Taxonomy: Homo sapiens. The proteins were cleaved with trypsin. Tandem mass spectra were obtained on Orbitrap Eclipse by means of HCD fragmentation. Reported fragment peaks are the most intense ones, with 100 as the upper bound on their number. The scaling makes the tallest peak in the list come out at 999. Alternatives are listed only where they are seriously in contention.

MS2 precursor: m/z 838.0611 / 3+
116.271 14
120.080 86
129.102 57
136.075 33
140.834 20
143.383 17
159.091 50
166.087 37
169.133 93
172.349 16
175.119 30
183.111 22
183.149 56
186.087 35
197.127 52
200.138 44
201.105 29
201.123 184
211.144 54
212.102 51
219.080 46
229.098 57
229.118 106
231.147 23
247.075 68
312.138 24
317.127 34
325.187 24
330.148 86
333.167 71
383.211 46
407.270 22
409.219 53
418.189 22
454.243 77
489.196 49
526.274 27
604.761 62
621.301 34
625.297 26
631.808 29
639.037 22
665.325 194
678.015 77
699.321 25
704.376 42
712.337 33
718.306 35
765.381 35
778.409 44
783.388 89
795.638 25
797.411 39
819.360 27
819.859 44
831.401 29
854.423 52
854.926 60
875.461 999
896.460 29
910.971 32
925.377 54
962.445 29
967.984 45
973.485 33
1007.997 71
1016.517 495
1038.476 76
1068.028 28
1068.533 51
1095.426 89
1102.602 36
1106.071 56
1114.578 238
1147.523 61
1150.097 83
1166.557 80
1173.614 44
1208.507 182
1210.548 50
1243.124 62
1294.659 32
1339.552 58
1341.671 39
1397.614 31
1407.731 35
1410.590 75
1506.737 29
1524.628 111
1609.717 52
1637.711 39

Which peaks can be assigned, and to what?
175.119: y1 +R
665.325: y5
333.167: y5++
778.409: y6 +L
875.461: y7 +P
1173.614: y10 +ANI
1068.028: y18++
247.075: b2 +DM
718.306: b6
1095.426: b9 +FDD
1208.507: b10 +L
604.761: b10++
1339.552: b11 +M
1410.590: b12 +A
1524.628: b13 +N
1637.711: b14 +I
819.360: b14++
219.080: a2
1609.717: a14
317.127: MAN internal
325.187: NIP internal
120.080: F immonium
136.075: Y immonium
819.859: b14++ 13C
1068.533: y18++ 13C

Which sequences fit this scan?
DMMPSRFDDLMANIPLPEYTR (prob. 0.99)

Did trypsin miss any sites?
The missed-cleavage count is 1, with no cut after R6.

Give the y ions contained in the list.
y1, y5, y6, y7, y10 and y18.